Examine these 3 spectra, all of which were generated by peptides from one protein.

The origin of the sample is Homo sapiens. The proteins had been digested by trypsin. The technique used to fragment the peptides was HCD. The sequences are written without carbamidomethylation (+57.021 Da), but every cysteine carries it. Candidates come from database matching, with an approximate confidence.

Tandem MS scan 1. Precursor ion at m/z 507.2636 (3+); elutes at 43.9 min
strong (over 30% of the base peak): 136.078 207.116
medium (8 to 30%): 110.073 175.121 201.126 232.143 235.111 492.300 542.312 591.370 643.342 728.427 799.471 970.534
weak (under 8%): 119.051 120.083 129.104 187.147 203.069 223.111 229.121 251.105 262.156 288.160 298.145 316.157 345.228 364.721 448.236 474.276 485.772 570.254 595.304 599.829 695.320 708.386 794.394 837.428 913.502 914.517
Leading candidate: AYSN[Deamidated]LGNAHVFLGR (confidence 99%)
Matched peaks: imm. Y = 136.078, a2 = 207.116, y4 = 492.300, y6 = 728.427, y5 = 591.370, b2 = 235.111, y9 = 970.534, y7 = 799.471, y2 = 232.143, y12++ = 643.342, y10++ = 542.312, imm. H = 110.073, y1 = 175.121, internal N[Deamidated]L-CO = 201.126, y11++ = 599.829, y9++ = 485.772, imm. F = 120.083, y8 = 913.502, internal YS = 251.105, internal SN[Deamidated] = 203.069, y3 = 345.228, internal N[Deamidated]L = 229.121, y6++ = 364.721, internal YS-CO = 223.111, internal SN[Deamidated]L-H2O = 298.145, internal SN[Deamidated]L = 316.157

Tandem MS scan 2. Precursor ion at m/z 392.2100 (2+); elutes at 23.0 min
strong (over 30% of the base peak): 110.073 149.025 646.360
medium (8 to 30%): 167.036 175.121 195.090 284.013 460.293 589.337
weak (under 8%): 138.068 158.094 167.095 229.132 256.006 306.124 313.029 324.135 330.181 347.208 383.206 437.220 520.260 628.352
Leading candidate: HGELTAR (confidence 90%)
Matched peaks: y6 = 646.360, imm. H = 110.073, b2 = 195.090, y5 = 589.337, y4 = 460.293, y1 = 175.121, a2 = 167.095, b3 = 324.135, b3-H2O = 306.124, y1-NH3 = 158.094, prec-H2O++ = 383.206, y3 = 347.208, y6-H2O = 628.352, b4 = 437.220, y3-NH3 = 330.181, b5-H2O = 520.260, y2-NH3 = 229.132

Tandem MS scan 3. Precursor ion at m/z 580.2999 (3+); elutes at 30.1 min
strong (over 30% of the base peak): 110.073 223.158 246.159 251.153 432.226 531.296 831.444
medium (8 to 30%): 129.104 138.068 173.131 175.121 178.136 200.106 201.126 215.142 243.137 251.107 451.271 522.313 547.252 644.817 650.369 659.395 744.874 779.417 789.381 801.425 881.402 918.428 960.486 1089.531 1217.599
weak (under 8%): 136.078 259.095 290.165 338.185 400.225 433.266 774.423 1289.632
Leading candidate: HLSIAQEQ[Deamidated]GDKVGEAR (confidence 99%)
Matched peaks: b2 = 251.153, imm. H = 110.073, a2 = 223.158, y2 = 246.159, y4 = 432.226, y5 = 531.296, y8 = 831.444, y6 = 659.395, internal LS-CO = 173.131, y14++ = 744.874, internal LS = 201.126, y9 = 960.486, y10 = 1089.531, y1 = 175.121, b5 = 522.313, b7 = 779.417, b6 = 650.369, y15++ = 801.425, b4 = 451.271, internal AQ = 200.106, y11 = 1217.599, y12++ = 644.817, b3 = 338.185, y7 = 774.423, internal EQ[Deamidated] = 259.095, b4-H2O = 433.266, internal SIAQ = 400.225

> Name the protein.
G-protein-signaling modulator 1 (GPSM1, Q86YR5).

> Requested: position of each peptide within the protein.
HLSIAQEQGDKVGEAR (132-147), AYSNLGNAHVFLGR (251-264), HGELTAR (366-372).

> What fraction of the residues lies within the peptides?
The covered part amounts to 37 of 675 residues (5%).